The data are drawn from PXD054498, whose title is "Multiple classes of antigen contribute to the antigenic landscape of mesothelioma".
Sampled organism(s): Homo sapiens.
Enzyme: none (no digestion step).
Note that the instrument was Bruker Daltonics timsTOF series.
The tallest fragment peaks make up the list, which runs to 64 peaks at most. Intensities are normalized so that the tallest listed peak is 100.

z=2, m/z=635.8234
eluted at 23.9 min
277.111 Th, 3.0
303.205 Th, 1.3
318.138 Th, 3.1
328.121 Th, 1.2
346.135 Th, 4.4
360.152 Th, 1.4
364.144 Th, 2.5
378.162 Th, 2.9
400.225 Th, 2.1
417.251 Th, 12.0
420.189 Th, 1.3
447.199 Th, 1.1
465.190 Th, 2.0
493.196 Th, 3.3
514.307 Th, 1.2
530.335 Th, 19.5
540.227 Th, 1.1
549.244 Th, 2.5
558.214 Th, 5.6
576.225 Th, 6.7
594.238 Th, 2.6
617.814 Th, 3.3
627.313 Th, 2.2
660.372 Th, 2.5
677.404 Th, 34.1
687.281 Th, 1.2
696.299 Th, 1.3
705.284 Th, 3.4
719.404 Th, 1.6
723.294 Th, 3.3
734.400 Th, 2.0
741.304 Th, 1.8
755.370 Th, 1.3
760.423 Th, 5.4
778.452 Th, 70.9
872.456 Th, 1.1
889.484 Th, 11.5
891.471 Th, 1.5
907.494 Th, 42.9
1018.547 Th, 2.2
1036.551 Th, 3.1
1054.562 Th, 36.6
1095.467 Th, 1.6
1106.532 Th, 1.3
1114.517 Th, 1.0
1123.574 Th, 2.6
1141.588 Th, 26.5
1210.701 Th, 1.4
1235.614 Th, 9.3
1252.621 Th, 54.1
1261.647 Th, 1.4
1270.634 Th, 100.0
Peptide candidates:
1) ESFETFINKR (99%)
Formula: C57H87N15O18; Precursor mass error: -2.4 ppm; From protein: Cullin-4A (CUL4A, Q13619); Position in protein: 392-401; Species: Homo sapiens; Precursor neutral mass: 1269.632 Da; Order not fixed by the main ion series: K9-R10
Peak assignments: 277.111 (int. FE), 303.205 (y2), 346.135 (b3-H2O), 360.152 (int. FET-H2O), 364.144 (b3), 378.162 (int. FET), 400.225 (y3-NH3), 417.251 (y3), 465.190 (a4), 493.196 (b4), 530.335 (y4), 576.225 (b5-H2O), 594.238 (b5), 627.313 (prec-NH3(2+)), 660.372 (y5-NH3), 677.404 (y5), 723.294 (b6-H2O), 741.304 (b6), 778.452 (y6), 889.484 (y7-H2O), 907.494 (y7), 1036.551 (y8-H2O), 1054.562 (y8), 1123.574 (y9-H2O), 1141.588 (y9), 1270.634 (prec)